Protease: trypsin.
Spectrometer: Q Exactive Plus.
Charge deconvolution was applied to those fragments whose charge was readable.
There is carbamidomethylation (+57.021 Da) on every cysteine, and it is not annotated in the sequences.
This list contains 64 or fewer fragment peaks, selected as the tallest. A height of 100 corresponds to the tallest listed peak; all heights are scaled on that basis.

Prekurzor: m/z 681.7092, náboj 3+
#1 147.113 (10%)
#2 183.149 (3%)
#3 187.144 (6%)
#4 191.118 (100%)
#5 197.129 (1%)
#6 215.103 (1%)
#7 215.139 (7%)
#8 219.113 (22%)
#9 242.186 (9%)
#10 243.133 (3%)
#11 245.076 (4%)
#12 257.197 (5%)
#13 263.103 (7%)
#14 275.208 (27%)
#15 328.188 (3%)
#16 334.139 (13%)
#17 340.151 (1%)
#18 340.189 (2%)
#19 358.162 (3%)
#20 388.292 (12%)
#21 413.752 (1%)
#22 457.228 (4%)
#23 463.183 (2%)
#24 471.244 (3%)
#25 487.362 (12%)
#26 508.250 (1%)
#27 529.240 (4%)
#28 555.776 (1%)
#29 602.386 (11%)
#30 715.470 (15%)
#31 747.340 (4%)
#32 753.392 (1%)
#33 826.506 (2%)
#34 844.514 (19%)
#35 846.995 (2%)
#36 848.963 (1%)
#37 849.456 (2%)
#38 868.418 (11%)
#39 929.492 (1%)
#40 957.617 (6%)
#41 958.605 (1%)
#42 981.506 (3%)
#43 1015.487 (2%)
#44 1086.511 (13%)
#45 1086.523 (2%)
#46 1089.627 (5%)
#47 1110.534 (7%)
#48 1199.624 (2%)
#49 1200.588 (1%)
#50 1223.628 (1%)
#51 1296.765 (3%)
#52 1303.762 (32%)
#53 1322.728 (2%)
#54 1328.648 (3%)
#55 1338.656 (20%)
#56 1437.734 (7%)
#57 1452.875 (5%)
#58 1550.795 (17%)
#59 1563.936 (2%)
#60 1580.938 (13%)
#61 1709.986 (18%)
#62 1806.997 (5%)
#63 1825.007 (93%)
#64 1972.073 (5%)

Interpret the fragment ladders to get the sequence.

The precursor sits at m/z 681.7092 with charge 3+, so the neutral mass is 2042.106 Da.

Take water plus a proton (19.018) as the start and read the y series from the C-terminus:
y1 147.113: +128.095 = K
y2 275.208: +128.095 = K
y3 388.292: +113.084 = L/I
y4 487.362: +99.070 = V
y5 602.386: +115.024 = D
y6 715.470: +113.084 = L/I
y7 844.514: +129.044 = E
y 1452.875: +608.361 = an unread stretch
y 1580.938: +128.063 = Q
y 1709.986: +129.048 = E
y 1825.007: +115.021 = D
y 1972.073: +147.066 = F
What is left from the last y ion to MH+: 71.04 = A

The b-ion series, read from the N-terminus, with a start of 1.007 (one proton):
b2 219.113: +218.106 = a gap consistent with A + F
b3 334.139: +115.026 = D
b4 463.183: +129.044 = E
b6 747.340: +284.157 = a gap consistent with Q + R
b 1086.523: +339.183 = an unread stretch
b 1328.648: +242.125 = a gap consistent with E + L/I, or K + N

b 747.340 plus y 1452.875 differs from the neutral mass plus two protons by 156.09 = R
b 1086.523 plus y 844.514 differs from the neutral mass plus two protons by 113.08 = L/I

The steps fix AFDEQR<339.183>LELDVLKK, where a mass stands for residues that they leave open. Any L could be I.

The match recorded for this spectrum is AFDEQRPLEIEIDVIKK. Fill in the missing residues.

The gap of 339.183 is PLE, calculated 339.179.
The peptide's calculated mass is 2042.105 Da.

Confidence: secure
Matched peaks: 147.11 [y1], 191.12 [a2], 215.10 [int. DV], 215.14 [int. LE-CO], 219.11 [b2], 242.19 [int. IK], 243.13 [int. LE], 245.08 [int. DE], 257.20 [y2-H2O], 263.10 [int. FD], 275.21 [y2], 328.19 [int. IDV], 334.14 [b3], 340.15 [int. EID-H2O], 340.19 [int. PLE], 358.16 [int. EID], 388.29 [y3], 413.75 [y7-H2O++], 457.23 [int. EIDV], 463.18 [b4], 471.24 [int. IEID], 487.36 [y4], 529.24 [int. DEQR], 602.39 [y5], 715.47 [y6], 747.34 [b6], 826.51 [y7-H2O], 844.51 [y7], 1086.52 [b9], 1328.65 [b11], 1452.88 [y12], 1580.94 [y13], 1709.99 [y14], 1807.00 [y15-H2O], 1825.01 [y15], 1972.07 [y16]